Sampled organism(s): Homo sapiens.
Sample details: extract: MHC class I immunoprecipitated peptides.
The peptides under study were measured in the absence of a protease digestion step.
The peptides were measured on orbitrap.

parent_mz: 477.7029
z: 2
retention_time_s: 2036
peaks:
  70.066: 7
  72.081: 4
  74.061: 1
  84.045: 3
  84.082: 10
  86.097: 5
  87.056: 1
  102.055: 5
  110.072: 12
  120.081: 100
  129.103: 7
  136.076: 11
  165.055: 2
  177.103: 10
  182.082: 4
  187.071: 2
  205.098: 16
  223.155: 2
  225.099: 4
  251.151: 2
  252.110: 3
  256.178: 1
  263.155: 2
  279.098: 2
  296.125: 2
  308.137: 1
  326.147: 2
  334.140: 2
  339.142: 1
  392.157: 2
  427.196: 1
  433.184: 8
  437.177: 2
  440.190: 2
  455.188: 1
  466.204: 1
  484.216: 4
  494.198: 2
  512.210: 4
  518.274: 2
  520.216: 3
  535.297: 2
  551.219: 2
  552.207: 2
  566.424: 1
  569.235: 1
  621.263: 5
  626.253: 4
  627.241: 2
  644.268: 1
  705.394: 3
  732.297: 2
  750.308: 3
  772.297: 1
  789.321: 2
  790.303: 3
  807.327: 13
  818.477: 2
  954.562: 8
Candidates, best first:
* FGETSHNY (0.99)
Modified residues: none
Elemental formula: C42H55N11O15
Explained intensity: 71%
Bond coverage: 7 of 7
From protein: Matrin-3 (MATR3, P43243)
Position in protein: 236-243
Peak labels:
| m/z | ion |
|---|---|
| 182.082 | y_1 |
| 296.125 | y_2 |
| 433.184 | y_3 |
| 520.216 | y_4 |
| 621.263 | y_5 |
| 750.308 | y_6 |
| 807.327 | y_7 |
| 205.098 | b_2 |
| 334.140 | b_3 |
| 279.098 | y_2-NH3 |
| 732.297 | y_6-H2O |
| 789.321 | y_7-H2O |
| 790.303 | y_7-NH3 |
| 177.103 | a_2 |
| 187.071 | int. GE |
| 225.099 | int. SH |
| 252.110 | int. HN |
| 308.137 | int. TSH-H2O |
| 326.147 | int. TSH |
| 339.142 | int. SHN |
| 440.190 | int. TSHN |
| 455.188 | int. ETSH |
| 74.061 | imm. T |
| 84.045 | imm. E-H2O |
| 87.056 | imm. N |
| 102.055 | imm. E |
| 110.072 | imm. H |
| 120.081 | imm. F |
| 136.076 | imm. Y |